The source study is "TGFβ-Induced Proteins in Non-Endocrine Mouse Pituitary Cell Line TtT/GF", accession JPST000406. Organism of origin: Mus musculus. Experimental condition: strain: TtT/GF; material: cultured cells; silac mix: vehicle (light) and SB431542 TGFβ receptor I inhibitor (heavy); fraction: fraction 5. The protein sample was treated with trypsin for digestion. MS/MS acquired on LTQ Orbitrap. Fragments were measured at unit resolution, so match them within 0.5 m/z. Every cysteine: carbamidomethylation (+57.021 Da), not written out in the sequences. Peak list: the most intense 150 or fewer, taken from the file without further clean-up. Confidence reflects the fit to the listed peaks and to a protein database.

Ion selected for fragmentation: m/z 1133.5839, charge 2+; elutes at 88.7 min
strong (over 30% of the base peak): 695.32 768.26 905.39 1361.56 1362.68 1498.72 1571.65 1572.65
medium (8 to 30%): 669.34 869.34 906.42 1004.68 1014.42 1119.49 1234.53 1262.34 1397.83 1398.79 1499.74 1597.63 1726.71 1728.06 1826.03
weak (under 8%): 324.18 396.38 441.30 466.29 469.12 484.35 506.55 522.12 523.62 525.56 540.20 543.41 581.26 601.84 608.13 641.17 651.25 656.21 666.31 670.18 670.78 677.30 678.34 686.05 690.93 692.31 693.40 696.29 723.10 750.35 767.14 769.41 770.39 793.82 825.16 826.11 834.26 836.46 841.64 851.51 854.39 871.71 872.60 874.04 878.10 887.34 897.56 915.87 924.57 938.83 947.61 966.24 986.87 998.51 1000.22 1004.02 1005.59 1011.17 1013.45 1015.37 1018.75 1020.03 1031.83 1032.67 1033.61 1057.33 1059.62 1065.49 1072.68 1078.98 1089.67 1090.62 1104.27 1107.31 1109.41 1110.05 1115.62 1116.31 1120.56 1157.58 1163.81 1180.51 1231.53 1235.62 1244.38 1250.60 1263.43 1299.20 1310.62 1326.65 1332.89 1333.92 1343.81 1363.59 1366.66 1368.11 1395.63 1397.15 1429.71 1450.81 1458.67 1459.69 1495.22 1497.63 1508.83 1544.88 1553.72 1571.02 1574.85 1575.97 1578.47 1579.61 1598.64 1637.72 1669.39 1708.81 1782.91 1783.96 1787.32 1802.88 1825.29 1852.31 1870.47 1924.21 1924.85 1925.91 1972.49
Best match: GFHVVEVTYDDVPIPNSPFK[Label:13C(6)]
Match confidence: near certain, 99%
Modified residues: a heavy SILAC label on K20; Calculated mass: 2265.1413 Da; Precursor mass error: +5.3 ppm; Share of listed intensity explained: 74%
Annotated peaks: [(324.18, "b3-H2O"), (441.30, "b4"), (484.35, "y4"), (540.20, "b5"), (651.25, "b6-H2O"), (669.34, "b6"), (670.18, "b6 iso1"), (677.30, "y6-H2O"), (678.34, "y6-NH3"), (695.32, "y6"), (696.29, "y6 iso1"), (768.26, "b7"), (769.41, "b7 iso1"), (851.51, "b8-H2O"), (869.34, "b8"), (887.34, "y8-H2O"), (905.39, "y8"), (906.42, "y8 iso1"), (1004.68, "y9"), (1005.59, "y9 iso1"), (1014.42, "b9-H2O"), (1015.37, "b9-H2O iso1"), (1119.49, "y10"), (1120.56, "y10 iso1"), (1234.53, "y11"), (1235.62, "y11 iso1"), (1244.38, "b11-H2O"), (1262.34, "b11"), (1263.43, "b11 iso1"), (1361.56, "b12"), (1362.68, "b12 iso1"), (1397.83, "y12"), (1398.79, "y12 iso1"), (1458.67, "b13"), (1498.72, "y13"), (1499.74, "y13 iso1"), (1553.72, "b14-H2O"), (1571.65, "b14"), (1572.65, "b14 iso1"), (1597.63, "y14"), (1598.64, "y14 iso1"), (1726.71, "y15"), (1782.91, "b16"), (1783.96, "b16 iso1"), (1826.03, "y16")]